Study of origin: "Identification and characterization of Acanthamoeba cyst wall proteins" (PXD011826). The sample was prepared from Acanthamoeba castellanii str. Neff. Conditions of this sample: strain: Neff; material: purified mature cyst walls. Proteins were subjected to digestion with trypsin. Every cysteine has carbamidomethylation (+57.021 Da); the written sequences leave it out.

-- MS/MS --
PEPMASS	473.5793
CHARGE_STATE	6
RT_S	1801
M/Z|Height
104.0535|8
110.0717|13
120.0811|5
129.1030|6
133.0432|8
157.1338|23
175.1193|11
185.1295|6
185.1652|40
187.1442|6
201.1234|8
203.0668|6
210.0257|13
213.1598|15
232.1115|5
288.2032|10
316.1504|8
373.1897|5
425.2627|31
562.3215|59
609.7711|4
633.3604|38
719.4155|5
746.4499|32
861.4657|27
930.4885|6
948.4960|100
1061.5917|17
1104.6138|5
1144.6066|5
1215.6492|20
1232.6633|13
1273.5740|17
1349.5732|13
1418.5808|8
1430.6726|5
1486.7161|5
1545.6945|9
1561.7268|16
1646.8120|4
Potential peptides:
1. LVCVDRNDKLCGMLTLSDLAHHIR [0.99]
Modifications: only the fixed ones | Calculated monoisotopic mass: 2835.4306 Da | Matched intensity: 78% | Backbone bonds with an ion: 13 of 23 | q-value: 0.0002 | Observed mass: 2835.432 Da
Annotated peaks:
- 175.12: y_1 +R
- 288.20: y_2 +I
- 425.26: y_3 +H
- 562.32: y_4 +H
- 633.36: y_5 +A
- 746.45: y_6 +L
- 861.47: y_7 +D
- 948.50: y_8 +S
- 1061.59: y_9 +L
- 213.16: b_2 +LV
- 373.19: b_3 +C
- 1430.67: b_12
- 1561.73: b_13 +M
- 930.49: y_8-H2O
- 1144.61: y_10-H2O
- 185.17: a_2
- 157.13: internal LA-CO
- 185.13: internal LA
- 201.12: internal LS
- 203.07: internal SD
- 316.15: internal LSD
- 104.05: imm M
- 110.07: imm H
- 133.04: imm C(cam)